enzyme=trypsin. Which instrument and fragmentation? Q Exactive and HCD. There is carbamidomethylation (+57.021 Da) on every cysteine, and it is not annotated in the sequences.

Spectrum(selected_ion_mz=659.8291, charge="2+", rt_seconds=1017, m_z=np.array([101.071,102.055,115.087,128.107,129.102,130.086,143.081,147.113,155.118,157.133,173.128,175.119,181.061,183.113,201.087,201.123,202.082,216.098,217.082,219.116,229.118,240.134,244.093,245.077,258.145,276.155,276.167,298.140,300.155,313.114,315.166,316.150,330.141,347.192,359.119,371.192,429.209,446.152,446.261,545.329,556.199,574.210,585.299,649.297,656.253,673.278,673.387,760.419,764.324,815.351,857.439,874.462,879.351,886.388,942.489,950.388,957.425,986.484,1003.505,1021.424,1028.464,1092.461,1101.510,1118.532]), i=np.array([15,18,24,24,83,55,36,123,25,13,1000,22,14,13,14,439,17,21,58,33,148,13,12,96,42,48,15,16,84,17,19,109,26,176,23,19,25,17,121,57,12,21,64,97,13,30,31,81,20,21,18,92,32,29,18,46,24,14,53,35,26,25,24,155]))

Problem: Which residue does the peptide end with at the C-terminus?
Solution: Lysine, K.

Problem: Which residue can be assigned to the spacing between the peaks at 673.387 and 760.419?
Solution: Difference 87.032, in line with serine (S) (residue mass 87.032).

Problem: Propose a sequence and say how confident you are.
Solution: SLDENSQVVAEK, very high

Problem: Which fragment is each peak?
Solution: {"y1+": 147.113, "y2+": 276.155, "y3+": 347.192, "y4+": 446.261, "y5+": 545.329, "y6+": 673.387, "y7+": 760.419, "y8+": 874.462, "y9+": 1003.505, "y10+": 1118.532, "b2+": 201.123, "b3+": 316.150, "y1-H2O+": 129.102, "y1-NH3+": 130.086, "y2-H2O+": 258.145, "y8-NH3+": 857.439, "y9-NH3+": 986.484, "y10-NH3+": 1101.510, "b2-H2O+": 183.113, "b3-H2O+": 298.140, "a2+": 173.128, "int AE": 201.087, "int NS": 202.082, "int SQ": 216.098, "int DE-CO": 217.082, "int LD": 229.118, "int EN": 244.093, "int DE": 245.077, "int VAE": 300.155, "int SQV": 315.166, "int NSQ": 330.141, "int DEN": 359.119, "int NSQV": 429.209, "int DENS": 446.152, "imm(Q)": 101.071, "imm(E)": 102.055}

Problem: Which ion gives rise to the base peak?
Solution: The signal at m/z 173.128 corresponds to a2+, namely the first 2 residues (SL), charge 1+, minus CO.

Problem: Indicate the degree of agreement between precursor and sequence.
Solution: The computed m/z is 659.8279; the error is therefore +1.8 ppm.